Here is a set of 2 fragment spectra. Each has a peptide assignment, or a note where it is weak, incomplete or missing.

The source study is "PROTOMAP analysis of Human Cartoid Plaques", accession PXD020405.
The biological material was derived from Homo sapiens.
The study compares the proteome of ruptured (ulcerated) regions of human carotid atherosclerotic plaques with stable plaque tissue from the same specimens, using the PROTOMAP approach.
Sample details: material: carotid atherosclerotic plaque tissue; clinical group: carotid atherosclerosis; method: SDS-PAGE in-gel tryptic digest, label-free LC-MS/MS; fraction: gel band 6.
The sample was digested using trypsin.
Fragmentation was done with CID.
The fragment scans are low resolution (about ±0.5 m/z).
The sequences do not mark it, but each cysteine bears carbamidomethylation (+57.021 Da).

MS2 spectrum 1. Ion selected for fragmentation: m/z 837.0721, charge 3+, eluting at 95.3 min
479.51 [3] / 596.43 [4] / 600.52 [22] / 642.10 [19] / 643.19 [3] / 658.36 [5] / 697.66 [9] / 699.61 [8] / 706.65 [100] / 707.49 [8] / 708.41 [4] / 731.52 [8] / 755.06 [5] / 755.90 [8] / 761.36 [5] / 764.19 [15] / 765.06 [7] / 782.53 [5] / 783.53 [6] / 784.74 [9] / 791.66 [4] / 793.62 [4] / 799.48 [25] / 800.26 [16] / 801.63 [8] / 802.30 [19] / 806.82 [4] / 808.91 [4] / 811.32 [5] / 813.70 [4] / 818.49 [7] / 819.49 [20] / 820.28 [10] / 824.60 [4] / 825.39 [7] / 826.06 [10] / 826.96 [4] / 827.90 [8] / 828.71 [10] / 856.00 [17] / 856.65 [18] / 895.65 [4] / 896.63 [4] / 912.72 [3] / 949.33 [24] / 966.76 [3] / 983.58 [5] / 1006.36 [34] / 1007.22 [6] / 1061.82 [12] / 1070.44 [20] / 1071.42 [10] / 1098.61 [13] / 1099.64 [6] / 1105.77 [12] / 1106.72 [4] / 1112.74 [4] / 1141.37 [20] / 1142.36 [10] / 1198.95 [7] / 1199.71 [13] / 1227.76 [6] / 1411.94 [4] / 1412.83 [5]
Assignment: no peptide assigned

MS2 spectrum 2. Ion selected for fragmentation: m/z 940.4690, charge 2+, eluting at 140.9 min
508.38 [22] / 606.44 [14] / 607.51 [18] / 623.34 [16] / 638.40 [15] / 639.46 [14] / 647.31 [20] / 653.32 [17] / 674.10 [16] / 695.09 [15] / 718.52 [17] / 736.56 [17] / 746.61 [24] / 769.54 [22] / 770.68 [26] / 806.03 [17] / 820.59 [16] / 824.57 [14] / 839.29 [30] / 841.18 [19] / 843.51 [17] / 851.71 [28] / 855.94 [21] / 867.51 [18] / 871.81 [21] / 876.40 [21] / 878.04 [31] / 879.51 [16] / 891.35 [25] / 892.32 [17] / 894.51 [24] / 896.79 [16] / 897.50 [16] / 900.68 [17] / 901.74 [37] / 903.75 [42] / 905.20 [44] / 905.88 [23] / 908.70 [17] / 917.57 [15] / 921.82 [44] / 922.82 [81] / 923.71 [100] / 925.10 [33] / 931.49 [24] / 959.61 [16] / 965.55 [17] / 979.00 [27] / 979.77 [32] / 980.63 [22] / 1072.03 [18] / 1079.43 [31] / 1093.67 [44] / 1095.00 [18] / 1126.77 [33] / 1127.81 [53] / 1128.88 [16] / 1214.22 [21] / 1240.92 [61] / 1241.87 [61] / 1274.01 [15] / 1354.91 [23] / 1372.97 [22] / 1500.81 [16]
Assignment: no peptide assigned